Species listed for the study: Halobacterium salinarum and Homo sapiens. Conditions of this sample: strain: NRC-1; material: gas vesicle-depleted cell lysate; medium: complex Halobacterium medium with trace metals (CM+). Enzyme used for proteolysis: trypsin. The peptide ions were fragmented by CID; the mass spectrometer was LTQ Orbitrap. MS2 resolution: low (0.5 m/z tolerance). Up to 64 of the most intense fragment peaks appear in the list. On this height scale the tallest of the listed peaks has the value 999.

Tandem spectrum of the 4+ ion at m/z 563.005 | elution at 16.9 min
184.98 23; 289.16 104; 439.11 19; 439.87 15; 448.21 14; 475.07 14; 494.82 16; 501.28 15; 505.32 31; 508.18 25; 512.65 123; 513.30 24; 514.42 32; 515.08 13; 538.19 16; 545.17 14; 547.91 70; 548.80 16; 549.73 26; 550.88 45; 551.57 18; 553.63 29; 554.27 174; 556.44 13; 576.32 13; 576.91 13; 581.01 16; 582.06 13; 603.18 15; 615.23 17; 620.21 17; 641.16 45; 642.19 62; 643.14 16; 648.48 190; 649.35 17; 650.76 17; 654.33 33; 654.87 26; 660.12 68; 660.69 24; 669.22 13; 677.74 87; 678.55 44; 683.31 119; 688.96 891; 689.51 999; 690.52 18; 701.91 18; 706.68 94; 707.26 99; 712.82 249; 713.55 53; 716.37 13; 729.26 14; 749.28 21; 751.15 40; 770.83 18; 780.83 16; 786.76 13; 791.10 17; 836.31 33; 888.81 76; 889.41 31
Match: LASGNEHWPNGHISEDTDNR
Confidence: 0.99
Mods: none
Chemical formula: C93H137N31O35
Intensity explained: 44%
Cleavage: one end was not made by the enzyme
Order not shown by the fragments: G4-H7, P9-I13, E15-D16, T17-D18, N19-R20
Peak identities:
y18^3	688.96
y19^3	712.82
b18-18^3	648.48
y18-18^3 or y18-17^3	683.31
y2	289.16
b13^2	707.26
y12^2	677.74
y17^3	660.12
b14^2	751.15
y7	836.31
y13^3	514.42
y4	505.32
b2	184.98
y6	749.28